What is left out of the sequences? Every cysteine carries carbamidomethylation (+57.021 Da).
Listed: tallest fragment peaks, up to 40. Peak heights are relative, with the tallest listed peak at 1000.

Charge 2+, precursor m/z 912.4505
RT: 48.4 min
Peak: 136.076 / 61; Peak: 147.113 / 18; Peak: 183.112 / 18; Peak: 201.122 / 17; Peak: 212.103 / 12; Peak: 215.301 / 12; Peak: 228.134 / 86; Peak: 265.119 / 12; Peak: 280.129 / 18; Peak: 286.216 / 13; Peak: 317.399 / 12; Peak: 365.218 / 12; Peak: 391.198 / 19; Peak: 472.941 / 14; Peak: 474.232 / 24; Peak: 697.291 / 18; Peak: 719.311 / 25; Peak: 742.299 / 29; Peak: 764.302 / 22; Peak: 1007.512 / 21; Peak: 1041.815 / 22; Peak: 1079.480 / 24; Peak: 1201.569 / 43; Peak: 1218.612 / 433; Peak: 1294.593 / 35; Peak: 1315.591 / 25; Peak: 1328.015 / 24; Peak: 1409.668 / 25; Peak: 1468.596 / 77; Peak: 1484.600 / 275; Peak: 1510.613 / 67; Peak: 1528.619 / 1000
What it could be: {"LNYTNPNGNTEIQFAK": "high"}
Molecular formula: C80H122N22O27; Share of listed intensity explained: 28%; Bond coverage: 6 of 15; Protein: Replication protein A subunit (GSPATT00011502001, A0CYN4); Position in protein: 119-134; Stretches of unproven order: L1-N2, T4-N5, P6-N7, G8-Q13, F14-A15
Fragment assignments: 136.08 [Imm-Y]; 147.11 [y1]; 201.12 [y2-NH3]; 228.13 [b2]; 365.22 [y3]; 391.20 [b3]; 474.23 [b4-H2O]; 1007.51 [y9]; 1218.61 [y11]

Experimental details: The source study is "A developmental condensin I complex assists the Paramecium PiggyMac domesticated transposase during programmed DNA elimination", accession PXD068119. Organism: Paramecium tetraurelia. Enzymatic digestion was performed using trypsin. Instrument = timsTOF Pro 2.